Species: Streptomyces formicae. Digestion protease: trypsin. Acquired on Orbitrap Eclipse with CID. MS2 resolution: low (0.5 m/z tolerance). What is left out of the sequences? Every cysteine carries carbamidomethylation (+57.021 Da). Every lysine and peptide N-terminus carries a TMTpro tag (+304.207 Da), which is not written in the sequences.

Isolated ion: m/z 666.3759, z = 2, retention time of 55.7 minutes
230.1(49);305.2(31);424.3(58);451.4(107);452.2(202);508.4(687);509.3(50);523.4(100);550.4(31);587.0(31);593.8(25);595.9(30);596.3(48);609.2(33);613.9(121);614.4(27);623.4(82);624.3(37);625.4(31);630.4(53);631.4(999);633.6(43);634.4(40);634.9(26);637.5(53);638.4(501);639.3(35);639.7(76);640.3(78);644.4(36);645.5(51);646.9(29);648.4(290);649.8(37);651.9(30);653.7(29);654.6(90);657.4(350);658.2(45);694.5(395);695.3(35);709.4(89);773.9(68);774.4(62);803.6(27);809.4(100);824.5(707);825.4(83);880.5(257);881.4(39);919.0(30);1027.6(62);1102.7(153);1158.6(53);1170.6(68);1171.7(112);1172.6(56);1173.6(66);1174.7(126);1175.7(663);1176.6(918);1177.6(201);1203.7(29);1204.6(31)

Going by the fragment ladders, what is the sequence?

The 2+ precursor at m/z 666.3759 corresponds to a neutral mass of 1330.737 Da.

From the C-terminus, the y series, with water plus one proton (19.018) as its origin:
y1 451.4: +432.4 = K(+304.21)
y2 508.4: +57.0 = G
y3 623.4: +115.0 = D
y4 694.5: +71.1 = A
y5 809.4: +114.9 = D
y6 880.5: +71.1 = A
End of the y ladder to MH+: 451.2 = F with the terminal +304.21

Stepping through the b ions from the N-terminus, beginning from a proton (1.007):
b1 452.2: +451.2 = F with the terminal +304.21
b2 523.4: +71.2 = A
b3 638.4: +115.0 = D
b4 709.4: +71.0 = A
b5 824.5: +115.1 = D
From the last b ion to the whole peptide (MH+ - H2O): 489.2 = a mass that would fit G + K(+304.21)

Answer: the peptide is FADADGK, with calculated mass 1330.738 Da.

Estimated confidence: high
Annotation: 424.3 -> a1+; 451.4 -> y1+; 452.2 -> b1+; 508.4 -> y2+; 509.3 -> y2+ iso1; 523.4 -> b2+; 623.4 -> y3+; 624.3 -> y3+ iso1; 638.4 -> b3+; 639.3 -> b3+ iso1; 657.4 -> precursor-H2O++; 694.5 -> y4+; 695.3 -> y4+ iso1; 709.4 -> b4+; 809.4 -> y5+; 824.5 -> b5+; 825.4 -> b5+ iso1; 880.5 -> y6+